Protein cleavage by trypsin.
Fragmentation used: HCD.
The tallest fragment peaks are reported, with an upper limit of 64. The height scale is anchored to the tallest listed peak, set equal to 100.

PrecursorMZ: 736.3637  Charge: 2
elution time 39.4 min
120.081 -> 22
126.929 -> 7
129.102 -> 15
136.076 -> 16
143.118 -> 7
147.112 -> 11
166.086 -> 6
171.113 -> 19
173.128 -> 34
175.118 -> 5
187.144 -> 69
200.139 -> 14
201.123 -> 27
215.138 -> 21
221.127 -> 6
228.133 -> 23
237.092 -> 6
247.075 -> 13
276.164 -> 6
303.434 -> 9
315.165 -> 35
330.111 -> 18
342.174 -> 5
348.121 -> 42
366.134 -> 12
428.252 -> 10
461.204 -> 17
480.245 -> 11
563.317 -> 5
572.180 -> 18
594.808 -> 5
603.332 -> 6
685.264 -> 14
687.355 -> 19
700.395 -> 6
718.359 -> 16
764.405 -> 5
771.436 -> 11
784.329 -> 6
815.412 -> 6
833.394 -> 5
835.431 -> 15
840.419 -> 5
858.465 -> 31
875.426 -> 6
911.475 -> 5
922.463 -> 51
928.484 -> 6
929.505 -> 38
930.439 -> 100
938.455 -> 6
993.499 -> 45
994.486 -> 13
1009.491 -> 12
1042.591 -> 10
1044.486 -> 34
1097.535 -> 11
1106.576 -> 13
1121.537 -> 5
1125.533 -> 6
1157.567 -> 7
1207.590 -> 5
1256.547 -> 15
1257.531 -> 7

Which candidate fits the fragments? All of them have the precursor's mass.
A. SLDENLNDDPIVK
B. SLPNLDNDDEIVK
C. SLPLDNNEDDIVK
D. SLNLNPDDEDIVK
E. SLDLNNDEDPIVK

Answer: D (SLNLNPDDEDIVK). Matched b and y ions: 2 for A, 4 for B, 3 for C, 10 for D and 4 for E.

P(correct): 90%
Explained peaks: y1-18 = 129.10; y1 = 147.11; a2 = 173.13; b2 = 201.12; b3 = 315.17; internal-NLN = 342.17; b4 = 428.25; internal-PDDED = 572.18; y5 = 603.33; internal-PDDEDI = 685.26; y6 = 718.36; y7 = 833.39; y8 = 930.44; y9 = 1044.49; y10 = 1157.57